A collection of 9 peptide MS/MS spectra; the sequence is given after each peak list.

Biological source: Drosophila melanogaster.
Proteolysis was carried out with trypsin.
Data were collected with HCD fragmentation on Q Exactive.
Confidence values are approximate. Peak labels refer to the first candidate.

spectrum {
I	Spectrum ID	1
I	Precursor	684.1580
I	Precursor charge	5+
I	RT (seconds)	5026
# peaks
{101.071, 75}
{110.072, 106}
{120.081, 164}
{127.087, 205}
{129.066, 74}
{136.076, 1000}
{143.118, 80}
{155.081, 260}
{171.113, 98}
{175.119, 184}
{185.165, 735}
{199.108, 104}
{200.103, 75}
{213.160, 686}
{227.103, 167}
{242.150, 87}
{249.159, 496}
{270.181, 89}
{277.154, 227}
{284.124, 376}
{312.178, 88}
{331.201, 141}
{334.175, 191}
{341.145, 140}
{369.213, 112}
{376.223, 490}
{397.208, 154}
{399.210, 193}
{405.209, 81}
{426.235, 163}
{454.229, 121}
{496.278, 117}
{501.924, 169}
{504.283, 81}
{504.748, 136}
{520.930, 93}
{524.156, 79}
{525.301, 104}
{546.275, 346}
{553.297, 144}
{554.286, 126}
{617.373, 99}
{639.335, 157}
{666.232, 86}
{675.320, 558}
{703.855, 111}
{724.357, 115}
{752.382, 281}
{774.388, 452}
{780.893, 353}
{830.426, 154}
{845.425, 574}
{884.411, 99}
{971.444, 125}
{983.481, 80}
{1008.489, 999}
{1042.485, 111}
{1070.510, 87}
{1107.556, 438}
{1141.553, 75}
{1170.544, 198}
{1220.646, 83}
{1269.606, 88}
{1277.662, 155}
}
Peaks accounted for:
175.119,y1 +R
312.178,y2 +H
399.210,y3 +S
546.275,y4 +F
675.320,y5 +E
774.388,y6 +V
845.425,y7 +A
1008.489,y8 +Y
504.748,y8 2+
1107.556,y9 +V
554.286,y9 2+
1277.662,y11 +GL
639.335,y11 2+
703.855,y12 2+ +E
752.382,y13 2+ +P
501.924,y13 3+
780.893,y14 2+ +G
520.930,y14 3+
830.426,y15 2+ +V
213.160,b2 +VL
376.223,b3 +Y
1220.646,b13
185.165,a2
101.071,int. GA-CO
127.087,int. GP-CO
129.066,int. GA
143.118,int. LG-CO
155.081,int. GP
171.113,int. LG
199.108,int. PE-CO
200.103,int. GAA
227.103,int. PE
242.150,int. LGA
249.159,int. LY-CO
270.181,int. GLV
277.154,int. LY
284.124,int. GPE
334.175,int. YLG
341.145,int. GPEG
397.208,int. PEGL
496.278,int. PEGLV
110.072,Imm-H
120.081,Imm-F
136.076,Imm-Y
Best match: VLYLGAASGTTVSHVSDVVGPEGLVYAVEFSHR (0.99)
PTMs: none | Protein: rRNA 2'-O-methyltransferase fibrillarin (Fib, Q9W1V3) | Residues: 188-220 | Stretches of unproven order: V1-L2, L4-S13, H14-V18, G23-L24

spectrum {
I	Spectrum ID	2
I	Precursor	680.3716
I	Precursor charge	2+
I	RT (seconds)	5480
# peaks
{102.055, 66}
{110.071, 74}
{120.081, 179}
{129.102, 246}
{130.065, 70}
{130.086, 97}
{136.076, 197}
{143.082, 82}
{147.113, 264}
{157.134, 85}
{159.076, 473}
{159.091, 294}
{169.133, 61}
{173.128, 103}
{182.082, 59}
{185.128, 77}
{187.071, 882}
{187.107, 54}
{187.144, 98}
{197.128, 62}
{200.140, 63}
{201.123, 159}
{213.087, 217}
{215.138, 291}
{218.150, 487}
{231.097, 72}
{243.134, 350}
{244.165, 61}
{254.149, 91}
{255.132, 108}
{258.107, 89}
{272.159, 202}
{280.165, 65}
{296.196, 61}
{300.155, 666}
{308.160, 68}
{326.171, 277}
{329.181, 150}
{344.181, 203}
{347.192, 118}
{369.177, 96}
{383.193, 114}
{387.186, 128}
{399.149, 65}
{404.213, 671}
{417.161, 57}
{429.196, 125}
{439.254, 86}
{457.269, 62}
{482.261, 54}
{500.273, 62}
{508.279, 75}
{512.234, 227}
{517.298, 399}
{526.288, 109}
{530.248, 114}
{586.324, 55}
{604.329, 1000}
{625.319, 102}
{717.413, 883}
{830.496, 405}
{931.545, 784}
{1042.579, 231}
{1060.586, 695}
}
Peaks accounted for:
147.113,y1 +K
218.150,y2 +A
347.192,y3 +E
404.213,y4 +G
517.298,y5 +L
604.329,y6 +S
717.413,y7 +L
830.496,y8 +L
931.545,y9 +T
1060.586,y10 +E
187.071,b2 +DA
300.155,b3 +I
429.196,b4 +E
530.248,b5 +T
129.102,y1-H2O
130.086,y1-NH3
200.140,y2-H2O
201.123,y2-NH3
329.181,y3-H2O
387.186,y4-NH3
500.273,y5-NH3
586.324,y6-H2O
457.269,y9-H2O 2+
1042.579,y10-H2O
512.234,b5-H2O
625.319,b6-H2O
159.076,a2
272.159,a3
157.134,int. AI-CO
185.128,int. AI
187.144,int. TL-CO
197.128,int. TL-H2O
213.087,int. ET-H2O
215.138,int. TL
231.097,int. ET
243.134,int. IE
258.107,int. GEA
326.171,int. IET-H2O
344.181,int. IET
102.055,Imm-E
Best match: DAIETLLSLGEAK (0.99)
PTMs: none | Protein: Signal recognition particle subunit SRP72 (Srp72, Q5BHY9) | Residues: 385-397 | Stretches of unproven order: D1-A2

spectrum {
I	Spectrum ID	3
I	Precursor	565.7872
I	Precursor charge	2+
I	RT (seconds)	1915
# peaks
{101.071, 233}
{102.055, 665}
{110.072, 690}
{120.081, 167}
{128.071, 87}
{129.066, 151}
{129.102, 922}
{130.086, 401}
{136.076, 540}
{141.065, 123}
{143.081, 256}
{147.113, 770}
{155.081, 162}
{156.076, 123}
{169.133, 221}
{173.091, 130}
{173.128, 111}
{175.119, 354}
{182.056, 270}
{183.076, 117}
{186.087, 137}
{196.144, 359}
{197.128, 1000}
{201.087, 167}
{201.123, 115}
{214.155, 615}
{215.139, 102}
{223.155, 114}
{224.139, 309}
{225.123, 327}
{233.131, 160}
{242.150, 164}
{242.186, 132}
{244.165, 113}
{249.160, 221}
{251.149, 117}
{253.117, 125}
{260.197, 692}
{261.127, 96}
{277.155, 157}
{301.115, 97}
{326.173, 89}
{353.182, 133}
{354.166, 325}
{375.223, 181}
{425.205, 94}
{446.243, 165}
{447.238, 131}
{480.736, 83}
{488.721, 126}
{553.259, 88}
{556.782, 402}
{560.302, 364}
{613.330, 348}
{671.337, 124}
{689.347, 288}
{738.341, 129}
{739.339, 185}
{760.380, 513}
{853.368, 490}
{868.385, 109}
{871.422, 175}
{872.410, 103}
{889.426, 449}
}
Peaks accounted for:
147.113,y1 +K
260.197,y2 +L
375.223,y3 +D
560.302,y5 +NA
689.347,y6 +E
760.380,y7 +A
889.426,y8 +E
242.150,b2 +QL
129.102,y1-H2O
130.086,y1-NH3
242.186,y2-H2O
671.337,y6-H2O
871.422,y8-H2O
224.139,b2-H2O
225.123,b2-NH3
353.182,b3-H2O
354.166,b3-NH3
425.205,b4-NH3
553.259,b5-H2O
738.341,b7-H2O
853.368,b8-H2O
101.071,a1
214.155,a2
556.782,precursor-H2O 2+
173.091,int. EA-CO
183.076,int. EA-H2O
186.087,int. NA
201.087,int. EA
301.115,int. NAD
102.055,Imm-E
Best match: QLEAENADLK (0.99)
PTMs: none | Protein: Aluminum tubes, isoform G (alt, Q960Y8) | Residues: 509-518 | Stretches of unproven order: Q1-L2, N6-A7

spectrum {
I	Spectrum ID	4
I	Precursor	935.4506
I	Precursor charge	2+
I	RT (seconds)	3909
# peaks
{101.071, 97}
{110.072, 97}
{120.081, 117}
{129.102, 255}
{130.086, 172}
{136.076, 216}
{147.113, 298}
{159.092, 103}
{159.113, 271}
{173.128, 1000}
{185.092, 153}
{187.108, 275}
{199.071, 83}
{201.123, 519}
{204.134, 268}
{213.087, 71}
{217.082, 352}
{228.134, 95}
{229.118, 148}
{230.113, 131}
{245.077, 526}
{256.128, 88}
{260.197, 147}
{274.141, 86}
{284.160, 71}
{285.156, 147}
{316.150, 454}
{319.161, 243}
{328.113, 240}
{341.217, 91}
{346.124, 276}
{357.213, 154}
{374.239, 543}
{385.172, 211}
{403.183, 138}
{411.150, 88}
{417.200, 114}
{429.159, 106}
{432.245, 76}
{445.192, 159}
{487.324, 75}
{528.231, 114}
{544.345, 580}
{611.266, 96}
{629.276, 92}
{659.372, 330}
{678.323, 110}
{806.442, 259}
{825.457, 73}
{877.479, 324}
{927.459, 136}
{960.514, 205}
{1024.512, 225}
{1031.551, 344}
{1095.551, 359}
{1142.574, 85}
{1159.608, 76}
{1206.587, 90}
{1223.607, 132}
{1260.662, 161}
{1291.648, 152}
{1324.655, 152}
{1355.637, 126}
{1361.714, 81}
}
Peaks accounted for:
147.113,y1 +K
260.197,y2 +L
374.239,y3 +N
487.324,y4 +I
544.345,y5 +G
659.372,y6 +D
806.442,y7 +F
877.479,y8 +A
1024.512,y9 +M(+15.99)
1095.551,y10 +A
1223.607,y11 +Q
1324.655,y12 +T
201.123,b2 +SI
316.150,b3 +D
445.192,b4 +E
129.102,y1-H2O
130.086,y1-NH3
357.213,y3-NH3
960.514,y9-CH4SO
1031.551,y10-CH4SO
1159.608,y11-CH4SO
1206.587,y11-NH3
1260.662,y12-CH4SO
1361.714,y13-CH4SO
528.231,b5-H2O
629.276,b6-H2O
173.128,a2
417.200,a4
217.082,int. DE-CO
228.134,int. IN
229.118,int. ID
230.113,int. TQ
245.077,int. DE
285.156,int. GIN
328.113,int. DET-H2O
341.217,int. INL
346.124,int. DET
101.071,Imm-Q
120.081,Imm-F
Best match: SIDETTQAM(+15.99)AFDGINLK (0.99)
PTMs: oxidation on M9 | Protein: Splicing factor U2AF 50 kDa subunit (U2af50, Q24562) | Residues: 148-164 | Stretches of unproven order: S1-I2

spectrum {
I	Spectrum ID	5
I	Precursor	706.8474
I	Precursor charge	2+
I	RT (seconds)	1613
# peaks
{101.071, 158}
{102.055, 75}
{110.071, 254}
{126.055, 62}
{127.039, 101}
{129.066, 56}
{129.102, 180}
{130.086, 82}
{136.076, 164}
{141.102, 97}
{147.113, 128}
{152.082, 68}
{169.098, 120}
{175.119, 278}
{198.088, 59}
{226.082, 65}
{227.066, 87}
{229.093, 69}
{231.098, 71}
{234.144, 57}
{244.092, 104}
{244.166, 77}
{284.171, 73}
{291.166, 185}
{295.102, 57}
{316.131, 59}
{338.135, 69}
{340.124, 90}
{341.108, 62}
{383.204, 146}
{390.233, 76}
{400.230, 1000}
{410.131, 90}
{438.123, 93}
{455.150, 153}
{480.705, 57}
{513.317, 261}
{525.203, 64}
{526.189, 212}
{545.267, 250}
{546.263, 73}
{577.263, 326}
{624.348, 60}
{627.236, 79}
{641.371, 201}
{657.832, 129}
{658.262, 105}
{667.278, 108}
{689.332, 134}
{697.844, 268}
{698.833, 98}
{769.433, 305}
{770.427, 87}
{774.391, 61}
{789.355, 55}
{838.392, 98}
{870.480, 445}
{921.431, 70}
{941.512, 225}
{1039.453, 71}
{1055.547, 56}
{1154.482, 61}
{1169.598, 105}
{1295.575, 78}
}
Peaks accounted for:
175.119,y1 +R
400.230,y3 +PQ
513.317,y4 +L
641.371,y5 +Q
769.433,y6 +Q
870.480,y7 +T
941.512,y8 +A
1055.547,y9 +N
1169.598,y10 +N
244.092,b2 +QD
383.204,y3-NH3
624.348,y5-NH3
226.082,b2-H2O
227.066,b2-NH3
340.124,b3-H2O
341.108,b3-NH3
455.150,b4-NH3
525.203,b5-H2O
526.189,b5-NH3
627.236,b6-NH3
101.071,a1
697.844,precursor-H2O 2+
229.093,int. NN
Best match: QDNNATQQLPQR (0.99)
PTMs: none | Stretches of unproven order: Q1-D2, P10-Q11

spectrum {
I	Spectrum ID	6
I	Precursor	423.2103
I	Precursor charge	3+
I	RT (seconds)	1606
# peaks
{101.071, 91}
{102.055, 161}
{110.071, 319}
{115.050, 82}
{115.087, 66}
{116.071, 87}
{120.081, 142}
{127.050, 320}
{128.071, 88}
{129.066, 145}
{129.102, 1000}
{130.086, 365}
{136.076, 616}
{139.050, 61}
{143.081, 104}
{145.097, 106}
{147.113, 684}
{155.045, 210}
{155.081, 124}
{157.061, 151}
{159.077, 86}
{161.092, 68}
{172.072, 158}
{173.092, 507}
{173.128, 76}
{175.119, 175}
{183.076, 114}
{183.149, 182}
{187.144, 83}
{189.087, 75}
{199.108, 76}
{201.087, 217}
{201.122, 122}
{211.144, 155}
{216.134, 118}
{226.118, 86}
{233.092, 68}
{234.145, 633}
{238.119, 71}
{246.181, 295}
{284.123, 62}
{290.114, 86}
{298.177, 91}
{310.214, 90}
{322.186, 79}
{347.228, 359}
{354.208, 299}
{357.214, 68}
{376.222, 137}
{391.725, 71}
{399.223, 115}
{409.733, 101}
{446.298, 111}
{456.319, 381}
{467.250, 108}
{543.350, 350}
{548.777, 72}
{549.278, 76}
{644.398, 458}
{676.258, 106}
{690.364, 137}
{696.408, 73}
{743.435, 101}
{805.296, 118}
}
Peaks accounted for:
147.113,y1 +K
234.145,y2 +S
347.228,y3 +L
446.298,y4 +V
690.364,y6 +DE
409.733,y7 2+ +K
467.250,y8 2+ +D
548.777,y9 2+ +Y
172.072,b2 +GN
129.102,y1-H2O
130.086,y1-NH3
216.134,y2-H2O
155.045,b2-NH3
676.258,b6-NH3
805.296,b7-NH3
102.055,Imm-E
136.076,Imm-Y
549.278,y9 2+ 13C
Best match: GNYDKDEVLSK (0.99)
PTMs: none | Protein: rRNA biogenesis protein RRP5 (Rrp5, Q9VC94) | Residues: 394-404 | Stretches of unproven order: G1-N2, D6-E7

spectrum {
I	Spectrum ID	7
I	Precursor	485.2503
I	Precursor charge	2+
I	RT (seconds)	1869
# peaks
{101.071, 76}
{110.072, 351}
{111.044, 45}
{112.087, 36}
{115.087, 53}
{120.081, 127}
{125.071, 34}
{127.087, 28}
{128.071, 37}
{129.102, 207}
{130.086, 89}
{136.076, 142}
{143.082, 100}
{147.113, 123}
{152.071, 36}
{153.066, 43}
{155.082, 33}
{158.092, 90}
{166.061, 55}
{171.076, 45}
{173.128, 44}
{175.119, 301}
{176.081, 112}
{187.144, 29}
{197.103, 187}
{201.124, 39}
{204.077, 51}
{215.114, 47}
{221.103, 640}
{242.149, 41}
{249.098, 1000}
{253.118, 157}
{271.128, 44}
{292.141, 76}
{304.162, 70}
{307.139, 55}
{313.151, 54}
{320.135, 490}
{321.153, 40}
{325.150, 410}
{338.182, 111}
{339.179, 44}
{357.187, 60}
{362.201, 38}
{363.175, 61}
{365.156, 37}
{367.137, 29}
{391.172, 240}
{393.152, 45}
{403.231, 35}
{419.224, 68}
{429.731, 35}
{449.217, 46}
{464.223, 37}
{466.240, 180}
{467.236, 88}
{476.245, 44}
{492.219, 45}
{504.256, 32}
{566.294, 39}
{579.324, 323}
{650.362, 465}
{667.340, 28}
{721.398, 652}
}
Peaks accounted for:
175.119,y1 +R
338.182,y2 +Y
466.240,y3 +Q
579.324,y4 +L
650.362,y5 +A
721.398,y6 +A
429.731,y7 2+ +H
249.098,b2 +(-17.03)-QH
320.135,b3 +A
391.172,b4 +A
504.256,b5 +L
158.092,y1-NH3
321.153,y2-NH3
449.217,y3-NH3
221.103,a2
292.141,a3
363.175,a4
476.245,precursor-H2O 2+
115.087,int. AA-CO
143.082,int. AA
242.149,int. LQ
101.071,Imm-Q
110.072,Imm-H
112.087,Imm-R-NH3
136.076,Imm-Y
Best match: (-17.03)-QHAALQYR (0.99)
PTMs: cyclisation to pyroglutamate on the N-terminus | Protein: RE68879p (Dmel\CG17168, Q9W5Q1) | Residues: 324-331 | Stretches of unproven order: none

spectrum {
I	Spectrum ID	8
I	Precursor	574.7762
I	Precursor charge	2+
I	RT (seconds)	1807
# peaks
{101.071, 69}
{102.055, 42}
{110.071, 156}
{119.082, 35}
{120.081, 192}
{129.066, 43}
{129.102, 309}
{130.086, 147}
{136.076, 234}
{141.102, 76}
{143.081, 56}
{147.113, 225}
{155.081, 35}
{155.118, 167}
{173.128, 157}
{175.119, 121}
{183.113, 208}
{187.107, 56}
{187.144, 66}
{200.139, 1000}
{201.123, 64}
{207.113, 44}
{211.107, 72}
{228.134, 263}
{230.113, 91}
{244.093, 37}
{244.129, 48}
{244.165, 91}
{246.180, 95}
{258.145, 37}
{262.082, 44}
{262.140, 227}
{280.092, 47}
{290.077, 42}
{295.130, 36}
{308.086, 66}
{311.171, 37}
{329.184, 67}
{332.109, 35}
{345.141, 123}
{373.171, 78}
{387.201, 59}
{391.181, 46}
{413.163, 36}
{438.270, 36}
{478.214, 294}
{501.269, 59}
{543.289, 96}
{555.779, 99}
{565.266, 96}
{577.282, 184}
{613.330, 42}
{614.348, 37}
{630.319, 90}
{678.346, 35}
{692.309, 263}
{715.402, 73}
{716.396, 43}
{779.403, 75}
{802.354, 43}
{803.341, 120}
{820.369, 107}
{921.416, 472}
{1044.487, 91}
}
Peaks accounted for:
147.113,y1 +K
262.140,y2 +D
391.181,y3 +E
478.214,y4 +S
577.282,y5 +V
692.309,y6 +D
820.369,y7 +Q
921.416,y8 +T
228.134,b2 +NL
329.184,b3 +T
129.102,y1-H2O
130.086,y1-NH3
244.129,y2-H2O
373.171,y3-H2O
802.354,y7-H2O
803.341,y7-NH3
211.107,b2-NH3
311.171,b3-H2O
200.139,a2
187.107,int. VS
230.113,int. TQ
244.093,int. QD
332.109,int. SED
345.141,int. TQD
101.071,Imm-Q
102.055,Imm-E
Best match: NLTQDVSEDK (0.99)
PTMs: none | Stretches of unproven order: N1-L2

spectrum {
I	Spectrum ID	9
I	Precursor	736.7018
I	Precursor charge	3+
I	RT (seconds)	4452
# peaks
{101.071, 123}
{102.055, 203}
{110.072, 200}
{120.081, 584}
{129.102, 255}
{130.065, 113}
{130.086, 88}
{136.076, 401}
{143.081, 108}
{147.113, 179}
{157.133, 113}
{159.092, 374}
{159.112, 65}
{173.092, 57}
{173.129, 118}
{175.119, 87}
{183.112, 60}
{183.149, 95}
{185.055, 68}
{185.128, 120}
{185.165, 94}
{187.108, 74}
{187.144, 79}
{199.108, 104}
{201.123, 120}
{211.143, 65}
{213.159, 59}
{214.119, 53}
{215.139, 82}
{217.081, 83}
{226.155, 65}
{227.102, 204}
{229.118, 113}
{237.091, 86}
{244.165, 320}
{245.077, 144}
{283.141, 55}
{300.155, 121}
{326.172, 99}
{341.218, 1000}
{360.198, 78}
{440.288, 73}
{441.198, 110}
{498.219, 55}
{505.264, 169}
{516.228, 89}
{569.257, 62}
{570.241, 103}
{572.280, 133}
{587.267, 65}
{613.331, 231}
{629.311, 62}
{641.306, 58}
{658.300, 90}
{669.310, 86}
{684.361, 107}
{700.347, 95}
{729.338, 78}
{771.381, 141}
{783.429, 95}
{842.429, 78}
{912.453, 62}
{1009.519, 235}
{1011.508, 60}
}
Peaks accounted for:
147.113,y1 +K
244.165,y2 +P
341.218,y3 +P
440.288,y4 +V
684.361,y6 +DE
783.429,y7 +V
912.453,y8 +E
1009.519,y9 +P
505.264,y9 2+
185.128,b2 +LA
300.155,b3 +D
516.228,b5 +SE
629.311,b6 +I
700.347,b7 +A
771.381,b8 +A
842.429,b9 +A
129.102,y1-H2O
130.086,y1-NH3
226.155,y2-H2O
498.219,b5-H2O
157.133,a2
214.119,int. AAA
326.172,int. PEV
441.198,int. PEVD
570.241,int. PEVDE
669.310,int. PEVDEV
102.055,Imm-E
Best match: LADSEIAAALDEPEVDEVPPK (0.99)
PTMs: none | Protein: Recombination repair protein 1 (Rrp1, P27864) | Residues: 223-243 | Stretches of unproven order: L1-A2, S4-E5, L10-E12, D16-E17